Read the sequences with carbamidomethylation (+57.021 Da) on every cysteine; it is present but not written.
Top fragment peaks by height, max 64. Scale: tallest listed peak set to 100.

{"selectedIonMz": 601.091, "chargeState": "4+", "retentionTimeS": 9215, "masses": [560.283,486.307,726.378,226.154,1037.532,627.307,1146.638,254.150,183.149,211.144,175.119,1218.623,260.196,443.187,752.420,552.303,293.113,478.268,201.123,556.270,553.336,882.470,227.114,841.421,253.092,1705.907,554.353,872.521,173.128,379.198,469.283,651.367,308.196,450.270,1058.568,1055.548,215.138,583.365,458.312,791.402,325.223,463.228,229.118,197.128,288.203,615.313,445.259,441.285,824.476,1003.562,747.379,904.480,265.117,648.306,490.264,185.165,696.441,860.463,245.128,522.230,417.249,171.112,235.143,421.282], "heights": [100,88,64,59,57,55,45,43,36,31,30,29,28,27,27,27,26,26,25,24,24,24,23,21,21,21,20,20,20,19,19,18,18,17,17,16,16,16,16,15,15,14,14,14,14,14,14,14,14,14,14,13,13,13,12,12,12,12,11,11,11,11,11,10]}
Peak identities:
  260.20 y2
  552.30 y4
  651.37 y5
  752.42 y6
  1146.64 y10
  1705.91 y15
  486.31 b4
  583.37 b5
  696.44 b6
  469.28 b4-NH3
  235.14 b4-NH3++
  458.31 a4
  308.20 int(PLP)
  421.28 int(PLPI)
  445.26 int(PPIH)
  463.23 int(PIHD)
  560.28 int(PPIHD)
First choice: KFPLPIPPIHDPPSLTVYEIK, highly likely
PTMs: none; Elemental formula: C117H181N25O29; Monoisotopic mass: 2400.3457 Da; Neutral mass: 2400.335 Da; Order taken from the database: K1-L4, P7-D11, P12-L15, Y18-E19, I20-K21

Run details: Organism of origin: Schistosoma mansoni. Experimental condition: material: male head; time: adult, 45 days after mouse infection; sex: male. Protein cleavage by trypsin.